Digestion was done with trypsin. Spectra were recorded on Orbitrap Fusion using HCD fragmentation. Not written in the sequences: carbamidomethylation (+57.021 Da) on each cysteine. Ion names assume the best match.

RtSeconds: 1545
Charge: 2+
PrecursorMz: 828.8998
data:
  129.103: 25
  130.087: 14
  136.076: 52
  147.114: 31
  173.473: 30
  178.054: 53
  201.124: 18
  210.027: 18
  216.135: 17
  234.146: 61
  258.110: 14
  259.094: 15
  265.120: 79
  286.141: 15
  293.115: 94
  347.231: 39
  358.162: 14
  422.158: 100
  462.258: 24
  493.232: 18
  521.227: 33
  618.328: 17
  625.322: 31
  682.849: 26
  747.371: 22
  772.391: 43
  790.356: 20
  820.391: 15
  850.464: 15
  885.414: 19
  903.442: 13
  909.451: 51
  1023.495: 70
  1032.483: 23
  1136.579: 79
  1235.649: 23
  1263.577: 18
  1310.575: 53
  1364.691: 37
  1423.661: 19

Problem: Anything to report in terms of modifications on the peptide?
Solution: No, there is none to report.

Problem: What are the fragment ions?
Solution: y1 = 147.114; y2 = 234.146; y3 = 347.231; y4 = 462.258; y5 = 625.322; y6 = 772.391; y7 = 909.451; y8 = 1023.495; y9 = 1136.579; y10 = 1235.649; y10^2 = 618.328; y11 = 1364.691; y11^2 = 682.849; y12^2 = 747.371; b2 = 293.115; b3 = 422.158; b4 = 521.227; b7 = 885.414; b8 = 1032.483; b10 = 1310.575; b11 = 1423.661; y1-H2O = 129.103; y1-NH3 = 130.087; y2-H2O = 216.135; a2 = 265.120; a4 = 493.232; precursor-NH3^2 = 820.391; int. LS = 201.124; int. EE = 259.094; int. EEV = 358.162; immonium Y = 136.076

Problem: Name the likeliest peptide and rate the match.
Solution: YEEVLNHFYDLSK
ID confidence: near certain, 99%

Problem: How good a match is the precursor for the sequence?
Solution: +1.2 ppm, based on a calculated m/z of 828.8988.